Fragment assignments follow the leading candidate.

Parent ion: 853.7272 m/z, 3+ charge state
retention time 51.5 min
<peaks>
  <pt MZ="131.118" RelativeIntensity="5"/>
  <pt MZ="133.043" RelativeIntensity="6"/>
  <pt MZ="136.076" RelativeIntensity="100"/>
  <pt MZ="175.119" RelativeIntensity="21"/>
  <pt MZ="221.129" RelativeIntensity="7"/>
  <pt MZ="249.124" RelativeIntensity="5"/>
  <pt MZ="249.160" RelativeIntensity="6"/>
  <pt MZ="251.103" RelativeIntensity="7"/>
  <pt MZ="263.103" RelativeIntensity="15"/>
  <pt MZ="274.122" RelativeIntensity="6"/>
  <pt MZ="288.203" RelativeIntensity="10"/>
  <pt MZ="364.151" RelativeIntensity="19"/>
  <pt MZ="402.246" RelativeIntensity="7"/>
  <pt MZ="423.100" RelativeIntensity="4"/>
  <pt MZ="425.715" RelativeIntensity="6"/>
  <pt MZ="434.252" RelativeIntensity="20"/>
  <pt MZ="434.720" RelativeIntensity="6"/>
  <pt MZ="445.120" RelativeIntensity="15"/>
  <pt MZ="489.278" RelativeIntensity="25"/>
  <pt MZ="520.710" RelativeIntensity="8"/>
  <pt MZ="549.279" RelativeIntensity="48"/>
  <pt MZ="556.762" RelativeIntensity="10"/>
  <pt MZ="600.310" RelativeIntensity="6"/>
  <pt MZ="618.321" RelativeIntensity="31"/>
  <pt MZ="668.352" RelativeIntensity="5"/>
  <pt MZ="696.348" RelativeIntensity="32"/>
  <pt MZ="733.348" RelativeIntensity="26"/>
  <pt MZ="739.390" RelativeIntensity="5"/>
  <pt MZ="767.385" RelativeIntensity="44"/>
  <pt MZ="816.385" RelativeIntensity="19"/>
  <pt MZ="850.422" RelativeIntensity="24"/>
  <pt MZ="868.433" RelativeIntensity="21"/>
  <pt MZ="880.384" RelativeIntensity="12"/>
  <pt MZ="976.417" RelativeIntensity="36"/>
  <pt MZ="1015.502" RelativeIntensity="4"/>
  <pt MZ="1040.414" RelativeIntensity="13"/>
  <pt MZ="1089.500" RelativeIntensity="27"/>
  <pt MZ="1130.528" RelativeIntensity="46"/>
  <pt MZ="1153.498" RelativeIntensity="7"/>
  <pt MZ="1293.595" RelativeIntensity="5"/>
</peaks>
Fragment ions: y1 +R at 175.119; y2 +L at 288.203; y3 +N at 402.246; y4 +S at 489.278; y5 +E at 618.321; y6 +D at 733.348; y7 +M(+15.99) at 880.384; y8 +C(+57.02) at 1040.414; y8^2 at 520.710; y9 +L at 1153.498; b1 +(+304.21)-E at 434.252; b2 +D at 549.279; b3 +F at 696.348; b4 +A at 767.385; b5 +T at 868.433; b6 +F at 1015.502; b7 +D at 1130.528; b8 +Y at 1293.595; y5-H2O at 600.310; y7-CH4SO at 816.385; y8-CH4SO at 976.417; y9-CH4SO at 1089.500; b5-H2O at 850.422; a3 at 668.352; a4 at 739.390; int TF-CO at 221.129; int TF at 249.124; int DF at 263.103; int LC(+57.02) at 274.122; int TFD at 364.151; int C(+57.02)M(+15.99)D at 423.100; imm(C(cam)) at 133.043; imm(Y) at 136.076
Possible sequences:
1. (+304.21)-EDFATFDYILC(+57.02)M(+15.99)DESNLR (confidence 99%)
Mods: an iTRAQ 8-plex tag on the N-terminus, carbamidomethylation on C11 and oxidation on M12
Molecular formula: C104[13C]7H167N26[15N]O38S2
Error: -0.6 ppm
Backbone bonds with an ion: 17 of 17
Order taken from the database: none

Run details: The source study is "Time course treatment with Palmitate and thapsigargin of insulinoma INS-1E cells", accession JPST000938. Derived from Rattus rattus. Sample conditions: material: INS-1E insulinoma cells; strain: INS-1E. Proteolytic enzyme: trypsin. Mass spectrometer: LTQ Orbitrap Velos. Fragmentation method: HCD.